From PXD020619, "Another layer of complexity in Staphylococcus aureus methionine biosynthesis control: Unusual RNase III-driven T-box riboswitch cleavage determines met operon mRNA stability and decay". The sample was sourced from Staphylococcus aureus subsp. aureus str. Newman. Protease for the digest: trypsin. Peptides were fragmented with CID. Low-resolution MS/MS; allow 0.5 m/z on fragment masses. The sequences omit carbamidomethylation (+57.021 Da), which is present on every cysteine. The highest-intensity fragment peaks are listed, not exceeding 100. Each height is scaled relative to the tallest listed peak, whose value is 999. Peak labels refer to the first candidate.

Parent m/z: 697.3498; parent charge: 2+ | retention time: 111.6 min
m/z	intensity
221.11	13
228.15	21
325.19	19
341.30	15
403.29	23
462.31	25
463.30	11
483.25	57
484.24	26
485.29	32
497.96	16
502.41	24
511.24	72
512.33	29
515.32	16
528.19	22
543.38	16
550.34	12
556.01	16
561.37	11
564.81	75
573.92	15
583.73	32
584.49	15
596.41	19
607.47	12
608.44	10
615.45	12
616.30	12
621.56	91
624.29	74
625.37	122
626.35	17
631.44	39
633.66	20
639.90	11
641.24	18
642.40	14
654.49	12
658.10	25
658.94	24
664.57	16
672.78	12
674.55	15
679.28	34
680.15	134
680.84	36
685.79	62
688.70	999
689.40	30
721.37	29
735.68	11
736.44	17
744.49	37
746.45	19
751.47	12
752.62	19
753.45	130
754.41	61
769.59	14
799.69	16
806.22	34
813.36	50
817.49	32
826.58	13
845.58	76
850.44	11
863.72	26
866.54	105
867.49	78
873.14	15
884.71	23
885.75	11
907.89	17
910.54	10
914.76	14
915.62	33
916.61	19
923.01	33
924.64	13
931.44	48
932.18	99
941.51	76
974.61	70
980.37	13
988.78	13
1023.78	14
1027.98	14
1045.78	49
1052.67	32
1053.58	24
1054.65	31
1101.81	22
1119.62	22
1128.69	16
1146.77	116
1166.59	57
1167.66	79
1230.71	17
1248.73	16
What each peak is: 462.31 y3 +WEK, 625.37 y4 +Y, 753.45 y5 +Q, 866.54 y6 +I, 1052.67 y7 +W, 1166.59 y8 +N, 228.15 b2 +QV, 528.19 b4 +NW, 511.24 b4-NH3, 688.70 prec-H2O++, 463.30 y3 13C, 512.33 b4-NH3 13C, 626.35 y4 13C, 754.41 y5 13C, 1053.58 y7 13C
Plausible peptides:
1) QVNWIQYWEK (confidence 0.99)
PTMs: none
Molecular formula: C67H92N16O17
Theoretical neutral mass: 1392.6826 Da
Precursor error: +1.7 ppm
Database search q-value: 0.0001